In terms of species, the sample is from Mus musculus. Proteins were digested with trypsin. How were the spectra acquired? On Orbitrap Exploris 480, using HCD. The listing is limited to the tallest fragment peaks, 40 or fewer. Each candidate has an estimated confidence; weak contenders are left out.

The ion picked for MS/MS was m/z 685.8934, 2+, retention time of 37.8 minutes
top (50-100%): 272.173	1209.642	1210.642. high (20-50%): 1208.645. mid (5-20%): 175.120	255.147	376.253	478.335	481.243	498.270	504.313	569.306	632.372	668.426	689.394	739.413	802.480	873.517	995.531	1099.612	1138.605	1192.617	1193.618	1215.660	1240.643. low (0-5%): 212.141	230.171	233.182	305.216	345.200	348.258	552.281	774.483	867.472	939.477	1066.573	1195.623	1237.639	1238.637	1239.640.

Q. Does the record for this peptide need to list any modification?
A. Yes, the peptide has a TMTpro tag on the N-terminus.

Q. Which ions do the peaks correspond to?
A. y1 = 175.120, y2-NH3 = 255.147, y2 = 272.173, cleaved tag = 305.216, a1 = 348.258, b1 = 376.253, y4-NH3 = 481.243, y4 = 498.270, b2 = 504.313, y5-NH3 = 552.281, y5 = 569.306, b3 = 632.372, b4 = 689.394, y7 = 739.413, a5 = 774.483, b5 = 802.480, y8 = 867.472, b6 = 873.517, y9 = 995.531, b8 = 1099.612

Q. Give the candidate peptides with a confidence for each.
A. [+304.2071]-AQQGLAPEPR
ID confidence: very high
Other contenders: none

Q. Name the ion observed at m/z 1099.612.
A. The signal at m/z 1099.612 corresponds to b8, namely the first 8 residues (AQQGLAPE), charge 1+.

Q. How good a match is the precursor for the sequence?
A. Calculation gives m/z 685.8892, hence an error of +6.1 ppm.

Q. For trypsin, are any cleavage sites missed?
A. None.

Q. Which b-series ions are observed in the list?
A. b1, b2, b3, b4, b5, b6 and b8.